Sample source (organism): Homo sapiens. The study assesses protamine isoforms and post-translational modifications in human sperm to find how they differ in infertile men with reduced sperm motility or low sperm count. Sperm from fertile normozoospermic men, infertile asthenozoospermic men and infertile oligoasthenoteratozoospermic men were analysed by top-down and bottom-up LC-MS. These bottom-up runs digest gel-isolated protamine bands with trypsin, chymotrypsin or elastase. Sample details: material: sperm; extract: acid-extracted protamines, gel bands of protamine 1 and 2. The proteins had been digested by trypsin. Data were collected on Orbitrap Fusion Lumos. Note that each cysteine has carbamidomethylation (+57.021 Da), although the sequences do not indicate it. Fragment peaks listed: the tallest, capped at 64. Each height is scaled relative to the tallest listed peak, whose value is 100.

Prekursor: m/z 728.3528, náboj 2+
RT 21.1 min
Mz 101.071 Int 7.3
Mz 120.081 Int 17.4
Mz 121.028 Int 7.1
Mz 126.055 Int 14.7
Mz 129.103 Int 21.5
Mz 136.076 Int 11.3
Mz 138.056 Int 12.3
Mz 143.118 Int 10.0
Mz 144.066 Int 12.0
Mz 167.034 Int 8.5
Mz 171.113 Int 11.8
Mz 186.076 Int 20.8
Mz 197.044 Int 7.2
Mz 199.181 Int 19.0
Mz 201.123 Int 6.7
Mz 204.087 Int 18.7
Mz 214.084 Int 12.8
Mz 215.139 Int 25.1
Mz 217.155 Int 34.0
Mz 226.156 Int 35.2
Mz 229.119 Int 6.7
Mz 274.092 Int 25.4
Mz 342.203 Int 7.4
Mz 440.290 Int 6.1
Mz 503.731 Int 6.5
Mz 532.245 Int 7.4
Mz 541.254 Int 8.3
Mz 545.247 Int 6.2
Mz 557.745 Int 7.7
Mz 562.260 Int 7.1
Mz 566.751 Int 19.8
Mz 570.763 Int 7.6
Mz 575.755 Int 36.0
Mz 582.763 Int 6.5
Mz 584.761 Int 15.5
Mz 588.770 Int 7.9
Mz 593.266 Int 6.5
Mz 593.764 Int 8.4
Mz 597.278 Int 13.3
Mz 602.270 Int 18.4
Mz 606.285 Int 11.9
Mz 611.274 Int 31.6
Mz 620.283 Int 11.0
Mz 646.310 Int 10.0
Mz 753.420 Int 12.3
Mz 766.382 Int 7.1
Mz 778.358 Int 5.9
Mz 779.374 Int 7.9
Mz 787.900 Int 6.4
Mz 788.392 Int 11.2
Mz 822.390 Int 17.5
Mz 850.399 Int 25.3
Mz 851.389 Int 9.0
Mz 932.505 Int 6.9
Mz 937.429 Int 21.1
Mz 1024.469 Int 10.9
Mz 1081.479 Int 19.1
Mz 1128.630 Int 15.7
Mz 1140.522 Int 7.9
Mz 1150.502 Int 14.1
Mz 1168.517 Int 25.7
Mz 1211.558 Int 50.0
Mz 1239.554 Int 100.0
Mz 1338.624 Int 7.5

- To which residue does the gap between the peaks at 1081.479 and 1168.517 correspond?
  The gap comes to 87.038. The residue that fits is serine (S), residue mass 87.032.

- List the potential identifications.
  GGGGGGFRGFSSGSAVV
Estimated probability: 99%

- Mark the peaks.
  120.081 imm F, 143.118 internal AV-CO, 171.113 internal AV, 217.155 y2, 503.731 b12-H2O^2, 532.245 b13-H2O^2, 541.254 b13^2, 575.755 b14-H2O^2, 584.761 b14^2, 611.274 b15-H2O^2, 620.283 b15^2, 646.310 b8, 850.399 b10, 937.429 b11, 1024.469 b12, 1081.479 b13, 1140.522 a14, 1150.502 b14-H2O, 1168.517 b14, 1211.558 a15, 1239.554 b15, 1338.624 b16

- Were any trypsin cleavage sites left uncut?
  1 missed: after R8.

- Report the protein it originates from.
  Keratin, type II cytoskeletal 2 epidermal (KRT2, P35908), residues 13 to 29.